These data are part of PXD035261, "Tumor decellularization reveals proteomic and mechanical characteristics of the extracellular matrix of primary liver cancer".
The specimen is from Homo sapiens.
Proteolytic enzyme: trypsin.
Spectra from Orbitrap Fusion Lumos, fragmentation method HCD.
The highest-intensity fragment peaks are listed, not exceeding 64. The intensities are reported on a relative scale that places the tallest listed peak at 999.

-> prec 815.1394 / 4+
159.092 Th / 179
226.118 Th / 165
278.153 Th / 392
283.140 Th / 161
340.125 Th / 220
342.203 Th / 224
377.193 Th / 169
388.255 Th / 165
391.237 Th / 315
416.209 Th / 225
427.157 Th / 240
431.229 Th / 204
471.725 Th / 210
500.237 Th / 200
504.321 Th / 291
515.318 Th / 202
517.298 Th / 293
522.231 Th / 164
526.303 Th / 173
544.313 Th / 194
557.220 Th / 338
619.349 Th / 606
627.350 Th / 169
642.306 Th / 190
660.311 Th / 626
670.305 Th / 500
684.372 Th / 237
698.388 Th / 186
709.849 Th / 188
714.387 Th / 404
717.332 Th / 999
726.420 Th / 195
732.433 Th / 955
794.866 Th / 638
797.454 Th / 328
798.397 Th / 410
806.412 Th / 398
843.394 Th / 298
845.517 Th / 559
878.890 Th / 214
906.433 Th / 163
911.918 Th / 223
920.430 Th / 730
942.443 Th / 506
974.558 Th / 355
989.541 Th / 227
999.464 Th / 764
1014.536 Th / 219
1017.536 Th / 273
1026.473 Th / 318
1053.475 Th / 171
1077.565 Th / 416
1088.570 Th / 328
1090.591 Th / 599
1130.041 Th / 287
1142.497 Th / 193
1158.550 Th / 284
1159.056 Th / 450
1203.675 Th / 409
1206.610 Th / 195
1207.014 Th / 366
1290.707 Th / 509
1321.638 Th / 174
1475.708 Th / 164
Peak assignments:
278.153,y2 +MK
391.237,y3 +I
504.321,y4 +I
619.349,y5 +D
732.433,y6 +L
845.517,y7 +I
974.558,y8 +E
1077.565,y9 +C
1206.610,y10 +E
1321.638,y11 +D
709.849,y12++ +P
1475.708,y13 +G
1130.041,y21++
1158.550,y22++ +G
377.193,b3 +GYR
660.311,b6 +GPE
717.332,b7 +G
942.443,b9 +PQ
471.725,b9++
999.464,b10 +G
500.237,b10++
794.866,b16++
843.394,b17++ +P
920.430,b19++ +PG
1026.473,b21++ +PD
1142.497,b23++ +EC
1207.014,b24++ +E
911.918,b19-NH3++
226.118,PQ internal
283.140,GPQ internal
342.203,ILD internal
1159.056,y22++ 13C
Candidates:
1) GYRGPEGPQGPP[Oxidation]GHQGPPGPDECEILDIIMK - 0.90
2) GYRGPEGPQGP[Oxidation]PGHQGPPGPDECEILDIIMK - 0.05
Modifications: oxidation on P12; Molecular formula: C141H217N39O46S2; Monoisotopic mass: 3256.5281 Da; Mass error: +0.1 ppm; Matched intensity: 59%; Bond coverage: 19 of 30; Protein: Collagen alpha-1(VI) chain (COL6A1, P12109); Organism: Homo sapiens; Measured neutral mass: 3256.528 Da